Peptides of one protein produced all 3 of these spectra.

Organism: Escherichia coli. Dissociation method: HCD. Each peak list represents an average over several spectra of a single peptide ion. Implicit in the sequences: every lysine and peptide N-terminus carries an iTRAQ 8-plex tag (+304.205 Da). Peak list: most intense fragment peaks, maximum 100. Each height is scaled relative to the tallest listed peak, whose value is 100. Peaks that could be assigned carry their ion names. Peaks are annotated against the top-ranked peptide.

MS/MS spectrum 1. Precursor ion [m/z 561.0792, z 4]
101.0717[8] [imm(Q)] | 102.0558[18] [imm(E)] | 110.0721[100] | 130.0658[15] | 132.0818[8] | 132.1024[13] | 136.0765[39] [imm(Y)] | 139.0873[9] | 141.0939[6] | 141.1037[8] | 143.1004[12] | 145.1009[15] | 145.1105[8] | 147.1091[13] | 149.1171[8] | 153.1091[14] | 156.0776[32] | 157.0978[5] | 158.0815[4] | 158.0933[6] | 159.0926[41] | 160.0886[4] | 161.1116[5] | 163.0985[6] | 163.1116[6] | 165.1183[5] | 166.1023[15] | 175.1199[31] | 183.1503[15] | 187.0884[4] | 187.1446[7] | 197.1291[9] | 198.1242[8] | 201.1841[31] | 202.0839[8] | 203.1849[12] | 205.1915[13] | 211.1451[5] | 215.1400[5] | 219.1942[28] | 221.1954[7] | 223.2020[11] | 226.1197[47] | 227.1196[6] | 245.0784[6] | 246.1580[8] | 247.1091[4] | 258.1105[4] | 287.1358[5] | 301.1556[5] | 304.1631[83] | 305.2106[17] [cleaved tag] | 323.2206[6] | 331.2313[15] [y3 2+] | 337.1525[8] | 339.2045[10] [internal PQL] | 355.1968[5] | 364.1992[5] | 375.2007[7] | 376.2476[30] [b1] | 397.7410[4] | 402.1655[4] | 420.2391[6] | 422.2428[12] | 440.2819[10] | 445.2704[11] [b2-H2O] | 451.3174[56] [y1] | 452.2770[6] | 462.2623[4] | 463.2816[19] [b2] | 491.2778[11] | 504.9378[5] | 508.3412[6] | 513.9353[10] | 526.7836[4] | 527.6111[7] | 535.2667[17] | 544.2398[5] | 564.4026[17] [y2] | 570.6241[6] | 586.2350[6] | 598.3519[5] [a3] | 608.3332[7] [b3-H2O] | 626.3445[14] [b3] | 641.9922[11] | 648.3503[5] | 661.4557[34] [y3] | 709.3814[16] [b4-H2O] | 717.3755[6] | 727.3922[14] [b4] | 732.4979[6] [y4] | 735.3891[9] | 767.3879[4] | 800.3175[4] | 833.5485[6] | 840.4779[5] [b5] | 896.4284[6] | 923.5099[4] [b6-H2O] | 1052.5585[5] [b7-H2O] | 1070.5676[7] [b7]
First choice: ASYTLTEPQLTAPLK
Probability correct: 99%

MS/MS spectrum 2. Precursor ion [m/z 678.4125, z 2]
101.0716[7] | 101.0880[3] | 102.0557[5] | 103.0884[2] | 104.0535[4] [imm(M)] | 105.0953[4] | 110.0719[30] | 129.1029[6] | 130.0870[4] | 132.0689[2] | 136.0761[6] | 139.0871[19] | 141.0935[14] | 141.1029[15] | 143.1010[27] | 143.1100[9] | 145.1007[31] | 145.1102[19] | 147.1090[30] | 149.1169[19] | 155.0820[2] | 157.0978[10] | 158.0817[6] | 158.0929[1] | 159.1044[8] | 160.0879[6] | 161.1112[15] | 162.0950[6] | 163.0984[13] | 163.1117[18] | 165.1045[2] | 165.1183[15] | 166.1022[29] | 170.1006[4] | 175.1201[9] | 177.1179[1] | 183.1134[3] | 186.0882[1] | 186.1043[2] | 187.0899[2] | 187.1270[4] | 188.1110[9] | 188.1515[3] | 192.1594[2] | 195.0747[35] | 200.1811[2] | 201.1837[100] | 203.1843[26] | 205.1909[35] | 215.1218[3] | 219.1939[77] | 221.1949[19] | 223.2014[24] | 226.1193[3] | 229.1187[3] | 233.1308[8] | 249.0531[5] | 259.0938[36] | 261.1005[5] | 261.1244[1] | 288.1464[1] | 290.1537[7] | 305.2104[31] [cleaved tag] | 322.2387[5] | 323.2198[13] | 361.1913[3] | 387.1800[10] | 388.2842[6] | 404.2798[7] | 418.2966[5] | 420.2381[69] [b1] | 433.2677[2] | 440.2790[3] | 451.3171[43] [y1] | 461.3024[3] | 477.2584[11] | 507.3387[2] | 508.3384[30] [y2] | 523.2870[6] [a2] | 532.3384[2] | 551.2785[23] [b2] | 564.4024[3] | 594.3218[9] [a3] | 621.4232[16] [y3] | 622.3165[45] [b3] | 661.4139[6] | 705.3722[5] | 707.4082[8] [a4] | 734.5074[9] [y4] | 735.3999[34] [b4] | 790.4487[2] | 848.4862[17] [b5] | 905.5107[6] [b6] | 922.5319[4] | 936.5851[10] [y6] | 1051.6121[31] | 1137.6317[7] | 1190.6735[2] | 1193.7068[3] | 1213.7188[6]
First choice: DMALLGK
Probability correct: 99%

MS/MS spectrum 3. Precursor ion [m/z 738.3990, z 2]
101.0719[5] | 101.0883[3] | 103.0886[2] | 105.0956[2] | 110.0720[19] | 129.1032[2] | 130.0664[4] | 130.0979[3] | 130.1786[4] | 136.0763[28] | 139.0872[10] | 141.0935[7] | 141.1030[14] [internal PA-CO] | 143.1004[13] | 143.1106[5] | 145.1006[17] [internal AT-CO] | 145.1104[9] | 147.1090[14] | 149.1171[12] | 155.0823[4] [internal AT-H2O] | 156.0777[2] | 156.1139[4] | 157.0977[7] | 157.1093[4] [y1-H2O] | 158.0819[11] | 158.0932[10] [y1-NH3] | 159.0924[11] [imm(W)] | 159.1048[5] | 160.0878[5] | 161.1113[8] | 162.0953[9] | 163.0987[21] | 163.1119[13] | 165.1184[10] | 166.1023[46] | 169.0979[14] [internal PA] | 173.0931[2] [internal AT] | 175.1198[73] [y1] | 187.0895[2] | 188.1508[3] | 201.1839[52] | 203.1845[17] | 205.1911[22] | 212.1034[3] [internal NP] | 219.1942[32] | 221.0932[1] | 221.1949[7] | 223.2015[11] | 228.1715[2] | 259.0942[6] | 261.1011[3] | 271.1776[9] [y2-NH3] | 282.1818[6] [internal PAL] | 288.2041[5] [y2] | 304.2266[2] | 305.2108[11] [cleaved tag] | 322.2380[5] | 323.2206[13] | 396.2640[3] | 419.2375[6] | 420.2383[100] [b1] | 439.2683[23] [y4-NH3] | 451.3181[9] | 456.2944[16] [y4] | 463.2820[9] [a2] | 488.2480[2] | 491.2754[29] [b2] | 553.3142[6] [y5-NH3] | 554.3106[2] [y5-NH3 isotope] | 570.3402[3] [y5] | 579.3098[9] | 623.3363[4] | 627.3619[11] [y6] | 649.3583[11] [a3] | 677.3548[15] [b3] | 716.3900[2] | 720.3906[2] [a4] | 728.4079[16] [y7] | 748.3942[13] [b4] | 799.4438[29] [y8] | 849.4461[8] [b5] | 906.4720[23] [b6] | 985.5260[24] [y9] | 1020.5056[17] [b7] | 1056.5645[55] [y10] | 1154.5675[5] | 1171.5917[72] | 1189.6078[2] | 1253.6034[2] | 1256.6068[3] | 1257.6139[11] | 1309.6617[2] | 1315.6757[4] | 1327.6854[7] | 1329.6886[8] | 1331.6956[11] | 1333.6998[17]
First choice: DAWATGNPALR
Probability correct: 99%

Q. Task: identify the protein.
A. D-alanyl-D-alanine carboxypeptidase DacC (dacC, P08506).

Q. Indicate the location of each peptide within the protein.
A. DAWATGNPALR (96-106), DMALLGK (186-192), ASYTLTEPQLTAPLK (332-346).

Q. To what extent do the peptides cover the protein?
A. Coverage 8% (33/400 residues).